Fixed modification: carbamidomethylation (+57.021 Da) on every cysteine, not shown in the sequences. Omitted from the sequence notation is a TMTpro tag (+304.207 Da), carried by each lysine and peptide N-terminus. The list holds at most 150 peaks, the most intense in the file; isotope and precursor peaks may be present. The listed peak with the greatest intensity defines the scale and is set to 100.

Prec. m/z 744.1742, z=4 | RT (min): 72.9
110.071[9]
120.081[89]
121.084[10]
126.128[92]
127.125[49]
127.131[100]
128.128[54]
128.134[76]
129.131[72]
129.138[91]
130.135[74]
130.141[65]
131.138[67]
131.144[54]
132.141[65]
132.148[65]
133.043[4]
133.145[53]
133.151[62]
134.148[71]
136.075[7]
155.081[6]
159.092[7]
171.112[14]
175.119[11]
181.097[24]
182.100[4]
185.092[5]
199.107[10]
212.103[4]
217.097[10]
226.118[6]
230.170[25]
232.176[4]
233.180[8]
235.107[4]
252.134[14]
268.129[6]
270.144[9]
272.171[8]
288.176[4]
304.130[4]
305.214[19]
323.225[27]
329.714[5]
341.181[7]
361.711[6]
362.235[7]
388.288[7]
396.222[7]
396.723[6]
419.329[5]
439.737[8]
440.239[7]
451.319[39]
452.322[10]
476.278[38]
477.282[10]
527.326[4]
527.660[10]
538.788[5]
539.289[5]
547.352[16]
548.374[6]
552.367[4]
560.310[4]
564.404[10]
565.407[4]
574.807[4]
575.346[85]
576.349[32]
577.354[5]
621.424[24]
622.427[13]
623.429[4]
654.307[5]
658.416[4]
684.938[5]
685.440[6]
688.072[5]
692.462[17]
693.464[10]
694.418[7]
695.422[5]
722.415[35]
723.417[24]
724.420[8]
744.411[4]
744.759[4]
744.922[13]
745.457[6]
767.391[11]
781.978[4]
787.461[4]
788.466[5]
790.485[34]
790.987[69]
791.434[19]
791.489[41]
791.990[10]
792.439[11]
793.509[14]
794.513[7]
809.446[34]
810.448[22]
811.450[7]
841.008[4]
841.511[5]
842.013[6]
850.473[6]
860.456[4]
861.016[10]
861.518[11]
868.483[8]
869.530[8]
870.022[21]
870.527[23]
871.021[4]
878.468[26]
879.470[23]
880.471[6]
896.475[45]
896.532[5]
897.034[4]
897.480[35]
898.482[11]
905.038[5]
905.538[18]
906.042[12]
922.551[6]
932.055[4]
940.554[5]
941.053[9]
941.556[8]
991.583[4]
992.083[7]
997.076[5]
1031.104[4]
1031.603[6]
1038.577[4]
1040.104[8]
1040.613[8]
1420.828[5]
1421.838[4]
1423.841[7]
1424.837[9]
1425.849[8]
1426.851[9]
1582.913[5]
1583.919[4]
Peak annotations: 451.319 is y1 | 564.404 is y2 | 621.424 is y3 | 692.462 is y4 | 793.509 is y5 | 684.938 is y7²⁺ | 790.485 is y9²⁺ | 527.326 is y9³⁺ | 841.008 is y10²⁺ | 905.038 is y12²⁺ | 940.554 is y13²⁺ | 362.235 is b1 | 476.278 is b2 | 575.346 is b3 | 722.415 is b4 | 809.446 is b5 | 896.475 is b6 | 781.978 is y9-NH3²⁺ | 896.532 is y12-NH3²⁺ | 791.434 is b5-H2O | 878.468 is b6-H2O | 547.352 is a3 | 694.418 is a4 | 868.483 is a6 | 171.112 is int. GL | 181.097 is int. PT-H2O | 185.092 is int. SP | 199.107 is int. PT | 212.103 is int. PN | 217.097 is int. FS-H2O | 235.107 is int. FS | 252.134 is int. PTA-H2O | 270.144 is int. PTA | 341.181 is int. PTAA | 745.457 is int. TPNK | 787.461 is int. PNKE[+14.0157] | 120.081 is immonium F | 305.214 is cleaved tag | 126.128 is reporter ion | 127.125 is reporter ion | 127.131 is reporter ion | 128.128 is reporter ion | 128.134 is reporter ion | 129.131 is reporter ion | 129.138 is reporter ion | 130.135 is reporter ion | 130.141 is reporter ion | 131.138 is reporter ion | 131.144 is reporter ion | 132.141 is reporter ion | 132.148 is reporter ion | 133.145 is reporter ion | 133.151 is reporter ion | 134.148 is reporter ion | 121.084 is immonium F iso1 | 182.100 is int. PT-H2O iso1 | 452.322 is y1 iso1 | 477.282 is b2 iso1 | 565.407 is y2 iso1 | 576.349 is b3 iso1 | 577.354 is b3 iso2 | 622.427 is y3 iso1 | 623.429 is y3 iso2 | 685.440 is y7²⁺ iso1 | 693.464 is y4 iso1 | 695.422 is a4 iso1 | 723.417 is b4 iso1 | 724.420 is b4 iso2 | 792.439 is b5-H2O iso1 | 794.513 is y5 iso1 | 810.448 is b5 iso1 | 811.450 is b5 iso2 | 841.511 is y10²⁺ iso1 | 842.013 is y10²⁺ iso2 | 879.470 is b6-H2O iso1 | 880.471 is b6-H2O iso2 | 897.034 is y12-NH3²⁺ iso1 | 897.480 is b6 iso1 | 898.482 is b6 iso2 | 941.053 is y13²⁺ iso1 | 941.556 is y13²⁺ iso2
Match: GNVFSSPTAAGTPNKE[+14.0157]TAGLK
Conf.: moderate, 80%
Not ruled out: none of these - very weak, 20%
Neutral mass: 2972.668 Da

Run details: Source species: Homo sapiens. Digestion enzyme: trypsin. Precursors were fragmented using HCD; instrument: Orbitrap Exploris 480.